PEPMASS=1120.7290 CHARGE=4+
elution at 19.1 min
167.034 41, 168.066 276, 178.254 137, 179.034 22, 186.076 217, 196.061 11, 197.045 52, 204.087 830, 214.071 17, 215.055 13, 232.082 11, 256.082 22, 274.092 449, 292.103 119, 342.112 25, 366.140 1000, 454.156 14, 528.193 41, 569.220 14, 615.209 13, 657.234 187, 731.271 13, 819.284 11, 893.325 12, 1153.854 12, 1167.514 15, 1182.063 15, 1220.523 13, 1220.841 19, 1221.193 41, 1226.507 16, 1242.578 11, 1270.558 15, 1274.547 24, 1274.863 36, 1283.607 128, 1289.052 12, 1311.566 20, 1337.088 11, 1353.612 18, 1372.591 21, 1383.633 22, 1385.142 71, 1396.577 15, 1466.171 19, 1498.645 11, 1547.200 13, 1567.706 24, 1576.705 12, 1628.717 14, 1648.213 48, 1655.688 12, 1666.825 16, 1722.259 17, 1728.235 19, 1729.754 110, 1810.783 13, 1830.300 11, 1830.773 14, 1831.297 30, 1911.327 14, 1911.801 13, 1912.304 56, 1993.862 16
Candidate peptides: unassigned
Observed mass: 4478.887 Da

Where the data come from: This sample is of Homo sapiens origin. The protease used was trypsin. For these measurements the instrument was Orbitrap Fusion Lumos and fragmentation was done by HCD.